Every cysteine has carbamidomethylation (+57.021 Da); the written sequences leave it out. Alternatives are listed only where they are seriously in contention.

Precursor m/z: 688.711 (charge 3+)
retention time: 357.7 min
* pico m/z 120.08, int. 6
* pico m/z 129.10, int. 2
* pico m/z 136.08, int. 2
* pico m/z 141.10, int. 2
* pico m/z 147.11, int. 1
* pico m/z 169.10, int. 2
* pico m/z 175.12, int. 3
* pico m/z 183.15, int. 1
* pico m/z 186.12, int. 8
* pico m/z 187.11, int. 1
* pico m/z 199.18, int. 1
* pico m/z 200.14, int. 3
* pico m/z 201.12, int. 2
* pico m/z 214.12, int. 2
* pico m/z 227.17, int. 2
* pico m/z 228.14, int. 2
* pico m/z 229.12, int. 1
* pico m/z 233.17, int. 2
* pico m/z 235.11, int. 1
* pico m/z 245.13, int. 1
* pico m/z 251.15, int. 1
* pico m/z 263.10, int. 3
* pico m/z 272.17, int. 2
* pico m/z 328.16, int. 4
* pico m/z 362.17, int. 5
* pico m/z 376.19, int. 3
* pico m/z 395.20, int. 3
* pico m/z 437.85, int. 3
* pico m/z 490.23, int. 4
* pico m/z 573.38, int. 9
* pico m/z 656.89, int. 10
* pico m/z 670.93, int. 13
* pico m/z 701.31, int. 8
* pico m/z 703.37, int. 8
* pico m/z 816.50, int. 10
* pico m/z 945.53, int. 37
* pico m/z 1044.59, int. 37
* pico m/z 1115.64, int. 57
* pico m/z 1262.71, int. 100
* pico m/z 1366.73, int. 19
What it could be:
- NVNLFDVFAVEKDLLTAR: almost certain, 99%
PTMs: none
Calculated monoisotopic mass: 2063.1051 Da
Share of listed intensity explained: 78%
Bond coverage: 9 of 17
Species: Toxoplasma gondii
Observed mass: 2063.111 Da
Stretches of unproven order: N1-V2, L4-V7, K12-D13, L14-A17
What each peak is: 120.08 [Imm-F]; 175.12 [y1]; 186.12 [a2]; 200.14 [int. NL-CO]; 201.12 [int. VE-CO]; 214.12 [b2]; 228.14 [int. NL]; 229.12 [int. VE]; 235.11 [int. FD-CO]; 263.10 [int. FD]; 328.16 [b3]; 362.17 [int. FDV]; 376.19 [int. LFD]; 490.23 [int. NLFD]; 573.38 [y5]; 816.50 [y7]; 945.53 [y8]; 1044.59 [y9]; 1115.64 [y10]; 1262.71 [y11]

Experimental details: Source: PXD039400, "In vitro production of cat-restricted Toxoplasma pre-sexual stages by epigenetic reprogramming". Organisms in this study: Homo sapiens and Toxoplasma gondii RH. Conditions of this sample: strain: RH AP2XII-1 mAID / AP2XI-2 mAID; material: infected human foreskin fibroblast cells; genotype: AP2XII-1 and AP2XI-2 conditional double knockdown (auxin-inducible degron); treatment: indole-3-acetic acid (AP2 depletion); time: 48 h; medium: DMEM with 10% fetal bovine serum. For digestion, trypsin was used. Which instrument? Q Exactive HF.